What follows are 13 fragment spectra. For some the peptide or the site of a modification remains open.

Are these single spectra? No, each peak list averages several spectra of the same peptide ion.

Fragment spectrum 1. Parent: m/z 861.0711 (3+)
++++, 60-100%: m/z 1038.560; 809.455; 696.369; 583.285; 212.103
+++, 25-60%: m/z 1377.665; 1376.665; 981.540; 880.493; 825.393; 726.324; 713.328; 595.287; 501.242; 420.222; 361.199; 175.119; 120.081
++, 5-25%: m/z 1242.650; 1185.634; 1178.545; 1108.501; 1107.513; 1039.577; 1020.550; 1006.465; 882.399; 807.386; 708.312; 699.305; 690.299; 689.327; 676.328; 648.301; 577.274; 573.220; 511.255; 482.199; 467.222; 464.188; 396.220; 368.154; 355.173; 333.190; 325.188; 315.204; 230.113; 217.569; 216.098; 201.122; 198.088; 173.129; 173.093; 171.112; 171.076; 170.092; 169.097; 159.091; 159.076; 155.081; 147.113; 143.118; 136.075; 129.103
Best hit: E[-18.0106]THNLM[+15.9949]VGGTADN[+0.9840]GFGTALLYSGTR
How sure: 0.99
Close rivals: none found
Modified residues: cyclisation to pyroglutamate on E1, oxidation on M6 and deamidation on N13 | Share of listed intensity explained: 55% | Protein: Fe(3+) dicitrate transport protein FecA (fecA, P13036) | Location: 277-301
Peaks accounted for:
* 175.119 = y1+ +R
* 333.190 = y3+ +GT
* 420.222 = y4+ +S
* 583.285 = y5+ +Y
* 696.369 = y6+ +L
* 809.455 = y7+ +L
* 880.493 = y8+ +A
* 981.540 = y9+ +T
* 1038.560 = y10+ +G
* 1185.634 = y11+ +F
* 1242.650 = y12+ +G
* 464.188 = b4+
* 577.274 = b5+ +L
* 396.220 = y7-H2O++
* 1020.550 = y10-H2O+
* 155.081 = TA-H2O internal
* 159.076 = GT internal
* 173.093 = TA internal
* 198.088 = GGT-H2O internal
* 212.103 = GTA-H2O internal
* 216.098 = GGT internal
* 230.113 = GTA internal
* 120.081 = immonium F
* 136.075 = immonium Y
* 1039.577 = y10+ isotope

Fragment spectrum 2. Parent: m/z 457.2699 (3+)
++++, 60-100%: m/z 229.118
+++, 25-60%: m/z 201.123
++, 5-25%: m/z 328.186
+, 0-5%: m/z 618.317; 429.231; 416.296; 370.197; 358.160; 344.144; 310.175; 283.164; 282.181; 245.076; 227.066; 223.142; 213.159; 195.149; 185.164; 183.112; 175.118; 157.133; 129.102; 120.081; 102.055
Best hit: EVNHLFTIIRK
How sure: 0.60
Close rivals: another sequence or form [0.40]
Peaks accounted for:
* 416.296 = y3+ +IRK
* 229.118 = b2+ +EV
* 129.102 = y1-H2O+
* 102.055 = a1+
* 201.123 = a2+
* 120.081 = immonium F

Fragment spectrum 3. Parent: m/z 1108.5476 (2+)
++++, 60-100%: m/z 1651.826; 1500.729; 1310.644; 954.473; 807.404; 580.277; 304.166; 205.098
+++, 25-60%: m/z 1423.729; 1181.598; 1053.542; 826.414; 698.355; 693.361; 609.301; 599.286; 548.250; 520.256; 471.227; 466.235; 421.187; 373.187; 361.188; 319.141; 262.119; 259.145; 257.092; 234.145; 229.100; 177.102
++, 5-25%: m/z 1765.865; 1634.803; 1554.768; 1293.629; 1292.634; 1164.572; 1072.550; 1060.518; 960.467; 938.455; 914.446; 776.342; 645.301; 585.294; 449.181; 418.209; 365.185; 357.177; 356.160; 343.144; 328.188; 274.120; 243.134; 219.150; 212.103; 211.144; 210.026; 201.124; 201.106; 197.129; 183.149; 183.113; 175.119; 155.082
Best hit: GFVFNPMLEQVFNINTMSK
How sure: 0.99
Close rivals: none found
Modified residues: none | Share of listed intensity explained: 67% | Protein: Probable D,D-dipeptide-binding periplasmic protein DdpA (ddpA, P76128) | Location: 498-516
Peaks accounted for:
* 234.145 = y2+ +SK
* 365.185 = y3+ +M
* 466.235 = y4+ +T
* 580.277 = y5+ +N
* 693.361 = y6+ +I
* 807.404 = y7+ +N
* 954.473 = y8+ +F
* 1053.542 = y9+ +V
* 1181.598 = y10+ +Q
* 1310.644 = y11+ +E
* 1423.729 = y12+ +L
* 1554.768 = y13+ +M
* 1651.826 = y14+ +P
* 826.414 = y14++
* 1765.865 = y15+ +N
* 205.098 = b2+ +GF
* 304.166 = b3+ +V
* 1164.572 = y10-NH3+
* 1292.634 = y11-H2O+
* 1634.803 = y14-NH3+
* 548.250 = b5-NH3+
* 645.301 = b6-NH3+
* 776.342 = b7-NH3+
* 177.102 = a2+
* 201.106 = PM-CO internal
* 212.103 = NP internal
* 229.100 = PM internal
* 243.134 = LE internal
* 262.119 = FN internal
* 343.144 = NPM internal
* 357.177 = EQV internal
* 361.188 = VFN internal
* 471.227 = PMLE internal
* 599.286 = PMLEQ internal
* 698.355 = PMLEQV internal
* 1293.629 = y11-H2O+ isotope

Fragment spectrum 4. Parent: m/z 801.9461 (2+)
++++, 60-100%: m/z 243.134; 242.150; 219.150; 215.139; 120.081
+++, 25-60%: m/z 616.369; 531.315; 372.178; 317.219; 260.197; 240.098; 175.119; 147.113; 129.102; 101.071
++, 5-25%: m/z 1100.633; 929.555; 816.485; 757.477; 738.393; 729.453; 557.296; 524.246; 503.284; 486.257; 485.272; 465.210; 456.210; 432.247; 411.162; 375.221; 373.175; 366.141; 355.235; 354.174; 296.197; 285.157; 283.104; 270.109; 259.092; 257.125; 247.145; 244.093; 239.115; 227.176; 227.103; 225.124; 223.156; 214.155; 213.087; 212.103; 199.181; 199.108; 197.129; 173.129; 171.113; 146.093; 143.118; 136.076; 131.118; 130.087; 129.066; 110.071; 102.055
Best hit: FVQQGNLSLLQDIK
How sure: 0.99
Close rivals: none found
Modified residues: none | Share of listed intensity explained: 38% | Protein: Cation efflux system protein CusF (cusF, P77214) | Location: 94-107
Peaks accounted for:
* 147.113 = y1+ +K
* 260.197 = y2+ +I
* 375.221 = y3+ +D
* 503.284 = y4+ +Q
* 616.369 = y5+ +L
* 729.453 = y6+ +L
* 816.485 = y7+ +S
* 247.145 = b2+ +FV
* 129.102 = y1-H2O+
* 130.087 = y1-NH3+
* 485.272 = y4-H2O+
* 486.257 = y4-NH3+
* 219.150 = a2+
* 285.157 = GNL internal
* 355.235 = LLQ internal
* 101.071 = immonium Q
* 120.081 = immonium F

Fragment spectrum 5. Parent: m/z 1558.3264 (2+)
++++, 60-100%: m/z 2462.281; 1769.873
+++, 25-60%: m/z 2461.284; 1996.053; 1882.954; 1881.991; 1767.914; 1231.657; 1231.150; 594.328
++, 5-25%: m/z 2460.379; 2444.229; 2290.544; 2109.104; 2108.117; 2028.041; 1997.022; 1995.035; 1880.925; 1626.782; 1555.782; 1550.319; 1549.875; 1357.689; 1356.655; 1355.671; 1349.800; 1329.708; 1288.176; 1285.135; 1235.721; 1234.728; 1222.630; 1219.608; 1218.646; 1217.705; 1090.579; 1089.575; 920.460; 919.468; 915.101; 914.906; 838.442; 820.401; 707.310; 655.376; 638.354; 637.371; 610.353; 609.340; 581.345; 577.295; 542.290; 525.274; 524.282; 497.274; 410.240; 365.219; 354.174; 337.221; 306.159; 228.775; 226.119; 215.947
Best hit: GGTVLNIPQQLILPDTVHEGIVIN[+0.9840]SAEMR
How sure: 0.75
Close rivals: GGTVLNIPQQ[+0.9840]LILPDTVHEGIVINSAEMR [0.10]; GGTVLNIPQ[+0.9840]QLILPDTVHEGIVINSAEMR [0.05]
The doubt is over which residue is modified.
Protein: Probable L,D-transpeptidase YbiS (ybiS, P0AAX8) | Location: 81-109
Peaks accounted for for the leading candidate:
* 306.159 = y2+ +MR
* 920.460 = y8+
* 1090.579 = y10+ +GI
* 1219.608 = y11+ +E
* 1356.655 = y12+ +H
* 1881.991 = y17+
* 1995.035 = y18+ +I
* 2108.117 = y19+ +L
* 2461.284 = y22+ +PQQ
* 1231.150 = y22++
* 542.290 = b6+
* 655.376 = b7+ +I
* 1234.728 = b12+
* 2444.229 = y22-NH3+
* 1222.630 = y22-NH3++
* 410.240 = b5-H2O+
* 524.282 = b6-H2O+
* 525.274 = b6-NH3+
* 637.371 = b7-H2O+
* 638.354 = b7-NH3+
* 1217.705 = b12-NH3+
* 354.174 = PQQ internal
* 1231.657 = y22++ isotope
* 1235.721 = b12+ isotope
* 1996.053 = y18+ isotope
* 2109.104 = y19+ isotope
* 2462.281 = y22+ isotope

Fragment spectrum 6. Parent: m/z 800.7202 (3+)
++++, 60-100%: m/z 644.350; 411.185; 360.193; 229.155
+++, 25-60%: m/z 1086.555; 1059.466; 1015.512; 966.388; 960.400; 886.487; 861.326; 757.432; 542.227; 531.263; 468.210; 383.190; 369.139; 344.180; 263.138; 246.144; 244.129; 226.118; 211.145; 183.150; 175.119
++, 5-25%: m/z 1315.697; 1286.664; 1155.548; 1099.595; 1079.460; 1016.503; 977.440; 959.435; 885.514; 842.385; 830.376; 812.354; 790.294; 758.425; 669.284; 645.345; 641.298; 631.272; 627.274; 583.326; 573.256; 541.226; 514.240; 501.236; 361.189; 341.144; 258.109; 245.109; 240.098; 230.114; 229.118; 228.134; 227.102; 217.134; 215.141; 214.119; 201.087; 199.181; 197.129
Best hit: GAPQDAEQM[+15.9949]GISLAEELLNNGAR
How sure: 0.70
Close rivals: GAPQN[+0.9840]AEQM[+15.9949]GISLAEELLNNGAR [0.20]
Peaks accounted for for the leading candidate:
* 175.119 = y1+ +R
* 531.263 = y5+
* 644.350 = y6+ +L
* 757.432 = y7+ +L
* 1015.512 = y9+ +EE
* 1086.555 = y10+ +A
* 1286.664 = y12+ +SL
* 226.118 = b3+ +GAP
* 669.284 = b7+
* 514.240 = y5-NH3+
* 641.298 = a7+
* 341.144 = PQD internal
* 541.226 = PQDAE internal
* 645.345 = y6+ isotope
* 758.425 = y7+ isotope
* 1016.503 = y9+ isotope

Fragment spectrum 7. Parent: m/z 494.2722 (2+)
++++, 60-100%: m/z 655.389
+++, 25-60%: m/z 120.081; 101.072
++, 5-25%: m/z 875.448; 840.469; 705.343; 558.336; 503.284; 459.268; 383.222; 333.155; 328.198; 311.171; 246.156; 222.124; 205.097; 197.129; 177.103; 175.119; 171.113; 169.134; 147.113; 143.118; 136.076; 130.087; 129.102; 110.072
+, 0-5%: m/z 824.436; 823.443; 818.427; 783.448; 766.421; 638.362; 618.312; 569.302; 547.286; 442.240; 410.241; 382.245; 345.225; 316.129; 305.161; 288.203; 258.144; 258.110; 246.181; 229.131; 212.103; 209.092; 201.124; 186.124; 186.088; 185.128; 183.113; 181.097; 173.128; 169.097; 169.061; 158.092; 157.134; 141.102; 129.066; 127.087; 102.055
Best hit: FGQPVNVAR
How sure: 0.99
Close rivals: none found
Modified residues: none | Share of listed intensity explained: 65% | Protein: Ribonucleoside-diphosphate reductase 1 subunit beta (nrdB, P69924) | Location: 20-28
Peaks accounted for:
* 175.119 = y1+ +R
* 246.156 = y2+ +A
* 345.225 = y3+ +V
* 459.268 = y4+ +N
* 558.336 = y5+ +V
* 655.389 = y6+ +P
* 328.198 = y6++
* 783.448 = y7+ +Q
* 840.469 = y8+ +G
* 205.097 = b2+ +FG
* 333.155 = b3+ +Q
* 158.092 = y1-NH3+
* 229.131 = y2-NH3+
* 442.240 = y4-NH3+
* 638.362 = y6-NH3+
* 766.421 = y7-NH3+
* 823.443 = y8-NH3+
* 316.129 = b3-NH3+
* 177.103 = a2+
* 305.161 = a3+
* 143.118 = VA-CO internal
* 169.134 = PV-CO internal
* 171.113 = VA internal
* 186.088 = GQ internal
* 197.129 = PV internal
* 311.171 = PVN internal
* 410.241 = PVNV internal
* 101.072 = immonium Q
* 120.081 = immonium F
* 824.436 = y8-NH3+ isotope

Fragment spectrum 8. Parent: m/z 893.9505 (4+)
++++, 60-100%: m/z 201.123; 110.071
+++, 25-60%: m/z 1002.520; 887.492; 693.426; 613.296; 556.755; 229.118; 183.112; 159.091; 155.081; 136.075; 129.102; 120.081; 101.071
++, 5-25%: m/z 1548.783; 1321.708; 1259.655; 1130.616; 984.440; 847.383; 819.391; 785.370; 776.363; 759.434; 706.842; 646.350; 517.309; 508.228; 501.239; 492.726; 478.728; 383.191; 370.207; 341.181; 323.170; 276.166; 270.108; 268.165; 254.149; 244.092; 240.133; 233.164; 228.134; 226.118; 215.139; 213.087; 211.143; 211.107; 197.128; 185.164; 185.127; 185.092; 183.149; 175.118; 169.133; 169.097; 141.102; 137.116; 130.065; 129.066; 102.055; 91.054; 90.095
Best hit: EVLPPQHN[+0.9840]C[+57.0215]LHQLWSALSTTEKDQLEQITR
How sure: 0.90
Close rivals: none found
Modified residues: deamidation on N8 and carbamidomethylation on C9 | Share of listed intensity explained: 39% | Protein: Transcriptional repressor MprA (mprA, P0ACR9) | Location: 127-156
Peaks accounted for:
* 175.118 = y1+ +R
* 276.166 = y2+ +T
* 517.309 = y4+ +QI
* 646.350 = y5+ +E
* 759.434 = y6+ +L
* 887.492 = y7+ +Q
* 1002.520 = y8+ +D
* 1130.616 = y9+ +K
* 1259.655 = y10+ +E
* 1548.783 = y13+ +STT
* 229.118 = b2+ +EV
* 211.107 = b2-H2O+
* 102.055 = a1+
* 201.123 = a2+
* 323.170 = PPQ internal
* 101.071 = immonium Q
* 110.071 = immonium H
* 159.091 = immonium W

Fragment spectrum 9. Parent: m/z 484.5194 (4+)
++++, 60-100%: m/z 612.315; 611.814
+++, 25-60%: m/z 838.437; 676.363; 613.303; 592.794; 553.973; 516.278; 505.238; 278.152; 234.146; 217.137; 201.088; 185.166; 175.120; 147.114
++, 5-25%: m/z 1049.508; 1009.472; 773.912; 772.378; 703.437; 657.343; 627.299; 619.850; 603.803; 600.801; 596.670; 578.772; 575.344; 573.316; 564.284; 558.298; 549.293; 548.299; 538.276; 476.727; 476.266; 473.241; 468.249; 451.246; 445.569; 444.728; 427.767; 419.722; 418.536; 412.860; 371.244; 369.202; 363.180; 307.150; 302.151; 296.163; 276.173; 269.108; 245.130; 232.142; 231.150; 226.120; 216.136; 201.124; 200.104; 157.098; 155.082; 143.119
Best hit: FKLGGGHGGHNGLKDIISK
How sure: 0.90
Close rivals: none found
Modified residues: none | Share of listed intensity explained: 18% | Protein: Peptidyl-tRNA hydrolase (pth, P0A7D1) | Location: 105-123
Peaks accounted for:
* 147.114 = y1+ +K
* 234.146 = y2+ +S
* 575.344 = y5+ +DII
* 703.437 = y6+ +K
* 619.850 = y12++
* 773.912 = y16++
* 516.278 = y16+++
* 553.973 = y17+++ +L
* 596.670 = y18+++ +K
* 276.173 = b2+ +FK
* 216.136 = y2-H2O+
* 371.244 = b3-H2O+

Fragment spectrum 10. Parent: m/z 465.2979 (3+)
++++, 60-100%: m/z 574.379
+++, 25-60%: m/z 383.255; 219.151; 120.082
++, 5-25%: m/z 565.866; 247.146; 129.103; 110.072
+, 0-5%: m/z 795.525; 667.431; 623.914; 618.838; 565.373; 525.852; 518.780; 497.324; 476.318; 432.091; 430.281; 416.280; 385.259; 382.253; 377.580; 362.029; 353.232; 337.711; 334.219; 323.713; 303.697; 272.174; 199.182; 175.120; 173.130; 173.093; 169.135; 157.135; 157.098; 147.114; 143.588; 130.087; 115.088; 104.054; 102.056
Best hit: FVPVRKPGKLPR
How sure: 0.99
Close rivals: none found
Modified residues: none | Share of listed intensity explained: 81% | Protein: Adenine phosphoribosyltransferase (apt, P69503) | Location: 82-93
Peaks accounted for:
* 175.120 = y1+ +R
* 272.174 = y2+ +P
* 385.259 = y3+ +L
* 667.431 = y6+ +PGK
* 334.219 = y6++
* 795.525 = y7+ +K
* 476.318 = y8++ +R
* 525.852 = y9++ +V
* 574.379 = y10++ +P
* 383.255 = y10+++
* 623.914 = y11++ +V
* 416.280 = y11+++
* 247.146 = b2+ +FV
* 565.866 = y10-NH3++
* 219.151 = a2+
* 353.232 = PVR internal
* 382.253 = RKP internal
* 120.082 = immonium F

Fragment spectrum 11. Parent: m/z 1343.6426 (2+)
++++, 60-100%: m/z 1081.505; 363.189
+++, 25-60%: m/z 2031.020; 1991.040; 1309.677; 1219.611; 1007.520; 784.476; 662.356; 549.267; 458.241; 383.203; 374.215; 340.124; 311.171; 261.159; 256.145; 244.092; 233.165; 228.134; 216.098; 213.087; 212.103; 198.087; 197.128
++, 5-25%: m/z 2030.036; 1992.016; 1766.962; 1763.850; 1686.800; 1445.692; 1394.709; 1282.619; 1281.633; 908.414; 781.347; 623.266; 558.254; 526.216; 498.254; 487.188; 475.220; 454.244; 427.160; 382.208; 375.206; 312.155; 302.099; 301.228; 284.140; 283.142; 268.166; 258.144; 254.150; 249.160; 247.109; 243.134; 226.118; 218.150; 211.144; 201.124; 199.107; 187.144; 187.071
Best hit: FLNTLYTM[+15.9949]GPSPEPN[+0.9840]MTILWSEK
How sure: 0.90
Close rivals: none found
Modified residues: oxidation on M8 and deamidation on N15 | Share of listed intensity explained: 29% | Protein: Formate acetyltransferase 1 (pflB, P09373) | Location: 357-379
Peaks accounted for:
* 363.189 = y3+ +SEK
* 549.267 = y4+ +W
* 662.356 = y5+ +L
* 1007.520 = y8+ +MTI
* 1219.611 = y10+ +PN[+0.9840]
* 1445.692 = y12+ +PE
* 1686.800 = y15+ +GPS
* 261.159 = b2+ +FL
* 375.206 = b3+ +N
* 258.144 = y2-H2O+
* 908.414 = y16-H2O++
* 458.241 = b4-H2O+
* 233.165 = a2+
* 558.254 = PN[+0.9840]MTI internal
* 623.266 = PSPEPN[+0.9840] internal

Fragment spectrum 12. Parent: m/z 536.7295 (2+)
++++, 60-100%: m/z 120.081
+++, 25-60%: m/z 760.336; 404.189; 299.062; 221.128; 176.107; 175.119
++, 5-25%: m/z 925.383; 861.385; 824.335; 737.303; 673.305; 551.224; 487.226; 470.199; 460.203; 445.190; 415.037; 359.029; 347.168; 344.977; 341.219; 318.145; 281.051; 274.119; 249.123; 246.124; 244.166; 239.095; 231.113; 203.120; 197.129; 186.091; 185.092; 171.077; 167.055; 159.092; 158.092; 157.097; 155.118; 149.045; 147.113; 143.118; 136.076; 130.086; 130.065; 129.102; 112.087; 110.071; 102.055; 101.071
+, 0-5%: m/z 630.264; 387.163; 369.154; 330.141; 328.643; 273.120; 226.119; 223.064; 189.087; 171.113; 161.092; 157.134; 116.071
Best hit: FTSWM[+15.9949]GGDR
How sure: 0.99
Close rivals: none found
Modified residues: oxidation on M5 | Share of listed intensity explained: 57% | Protein: Phosphoenolpyruvate carboxylase (ppc, P00864) | Location: 245-253
Peaks accounted for:
* 175.119 = y1+ +R
* 347.168 = y3+ +GD
* 404.189 = y4+ +G
* 551.224 = y5+ +M[+15.9949]
* 737.303 = y6+ +W
* 369.154 = y6++
* 824.335 = y7+ +S
* 925.383 = y8+ +T
* 249.123 = b2+ +FT
* 158.092 = y1-NH3+
* 273.120 = y2-NH3+
* 330.141 = y3-NH3+
* 387.163 = y4-NH3+
* 487.226 = y5-CH4SO+
* 673.305 = y6-CH4SO+
* 760.336 = y7-CH4SO+
* 861.385 = y8-CH4SO+
* 231.113 = b2-H2O+
* 318.145 = b3-H2O+
* 221.128 = a2+
* 161.092 = TS-CO internal
* 171.077 = TS-H2O internal
* 189.087 = TS internal
* 246.124 = SW-CO internal
* 274.119 = SW internal
* 112.087 = immonium R-NH3
* 120.081 = immonium F
* 159.092 = immonium W

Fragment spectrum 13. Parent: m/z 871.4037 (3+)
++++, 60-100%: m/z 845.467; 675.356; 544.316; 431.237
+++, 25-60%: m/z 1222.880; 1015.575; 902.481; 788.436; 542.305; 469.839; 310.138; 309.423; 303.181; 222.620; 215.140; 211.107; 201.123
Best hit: EVASLC[+57.0215]DGDTFSGEQ[+0.9840]LNLMLQQR
How sure: 0.80
Close rivals: EVASLC[+57.0215]DGDTFSGEQLN[+0.9840]LMLQQR [0.05]
The doubt is over which residue is modified.
Protein: Putative Lon protease homolog (ycbZ, P75867) | Location: 298-320
Peaks accounted for for the leading candidate:
* 303.181 = y2+ +QR
* 431.237 = y3+ +Q
* 544.316 = y4+ +L
* 675.356 = y5+ +M
* 788.436 = y6+ +L
* 902.481 = y7+ +N
* 1015.575 = y8+ +L
* 211.107 = b2-H2O+
* 201.123 = a2+

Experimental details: Sample organism: Escherichia coli. The spectra were recorded with HCD fragmentation.